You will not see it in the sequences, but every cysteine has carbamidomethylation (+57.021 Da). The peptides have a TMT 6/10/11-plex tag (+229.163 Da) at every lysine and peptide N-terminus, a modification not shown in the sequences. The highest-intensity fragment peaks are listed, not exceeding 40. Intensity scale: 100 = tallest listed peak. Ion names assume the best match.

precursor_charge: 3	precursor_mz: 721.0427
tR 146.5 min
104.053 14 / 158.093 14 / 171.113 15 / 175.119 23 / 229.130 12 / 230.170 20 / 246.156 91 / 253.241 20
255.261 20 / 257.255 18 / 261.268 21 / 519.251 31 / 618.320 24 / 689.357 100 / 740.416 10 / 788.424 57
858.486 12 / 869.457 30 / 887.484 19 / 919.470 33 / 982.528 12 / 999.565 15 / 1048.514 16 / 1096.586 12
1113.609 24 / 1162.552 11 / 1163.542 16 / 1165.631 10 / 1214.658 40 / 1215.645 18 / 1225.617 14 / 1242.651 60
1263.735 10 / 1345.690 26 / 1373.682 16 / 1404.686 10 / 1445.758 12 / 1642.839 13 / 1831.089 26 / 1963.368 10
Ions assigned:
y1 +R 175.119
y2 +A 246.156
y5 +ASD 519.251
y6 +V 618.320
y7 +A 689.357
y8 +V 788.424
y9 +M 919.470
y10 +E 1048.514
y11 +N 1162.552
y13 +EI 1404.686
b6 999.565
b7 +N 1113.609
b8 +E 1242.651
b9 +M 1373.682
y1-NH3 158.093
y2-NH3 229.130
b4-NH3 740.416
b5-NH3 869.457
b7-NH3 1096.586
b8-NH3 1225.617
a8 1214.658
a9 1345.690
internal VA 171.113
immonium M 104.053
cleaved tag 230.170
Peptide call: LREEEINEMVAVASDAR - almost certain, 99%
Monoisotopic mass: 2160.1048 Da | Explained intensity: 75% | Neutral mass: 2160.106 Da

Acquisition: The origin of the sample is Mytilus galloprovincialis. The sample: run type: fraction series; material: gills; mixed conditions: control, solvent control (acetone) and TDCPP 10 µg/L at 7 and 28 days; extract: high pH reversed-phase peptide fraction; fraction: fraction 3. Proteins were proteolysed with trypsin. Spectra were acquired on LTQ Orbitrap Elite.